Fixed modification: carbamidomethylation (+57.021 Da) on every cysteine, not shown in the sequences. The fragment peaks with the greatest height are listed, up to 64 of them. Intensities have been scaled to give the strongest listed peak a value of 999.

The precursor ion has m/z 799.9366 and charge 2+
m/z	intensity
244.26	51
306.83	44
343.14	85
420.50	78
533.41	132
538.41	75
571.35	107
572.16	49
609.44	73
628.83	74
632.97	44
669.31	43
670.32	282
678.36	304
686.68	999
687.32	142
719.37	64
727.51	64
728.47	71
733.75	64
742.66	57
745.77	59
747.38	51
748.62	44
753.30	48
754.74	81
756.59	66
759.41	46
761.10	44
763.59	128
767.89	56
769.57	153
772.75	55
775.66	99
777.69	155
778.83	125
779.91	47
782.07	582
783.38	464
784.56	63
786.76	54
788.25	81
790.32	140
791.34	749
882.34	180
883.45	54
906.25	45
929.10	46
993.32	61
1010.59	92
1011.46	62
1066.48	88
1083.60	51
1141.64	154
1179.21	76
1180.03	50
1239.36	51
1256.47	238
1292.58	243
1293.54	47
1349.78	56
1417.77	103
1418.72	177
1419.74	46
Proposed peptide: NEVDMQVLHLLGPK(+6.02)
Posterior probability: 99%
Not ruled out: none
Molecular formula: C64[13C]6H117N19O21S
Cleavages seen: 9 of 13
Source protein: Glutamine--tRNA ligase (Qars1, Q8BML9)
Position in protein: 167-180
Species: Mus musculus
Ion assignments: 343.14 b3, 533.41 y5, 571.35 y10^2+, 628.83 y11^2+, 670.32 y6, 678.36 y12^2+, 783.38 y7, 784.56 y7 iso1, 788.25 a7, 791.34 precursor-18^2+, 882.34 y8, 883.45 y8 iso1, 1010.59 y9, 1011.46 y9 iso1, 1066.48 b9, 1141.64 y10, 1256.47 y11, 1292.58 b11, 1293.54 b11 iso1, 1418.72 a13

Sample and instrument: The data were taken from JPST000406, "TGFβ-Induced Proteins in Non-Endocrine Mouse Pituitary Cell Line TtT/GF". Derived from Mus musculus. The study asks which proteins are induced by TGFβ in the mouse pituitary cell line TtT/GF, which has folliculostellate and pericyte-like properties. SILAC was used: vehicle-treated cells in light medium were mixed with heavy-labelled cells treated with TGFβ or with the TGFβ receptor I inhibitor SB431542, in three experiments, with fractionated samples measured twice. The sample: strain: TtT/GF; material: cultured cells; silac mix: vehicle (light) and TGFβ (heavy); fraction: fraction 8. Cleavage enzyme: trypsin. MS used: LTQ Orbitrap. Fragment tolerance: 0.5 m/z.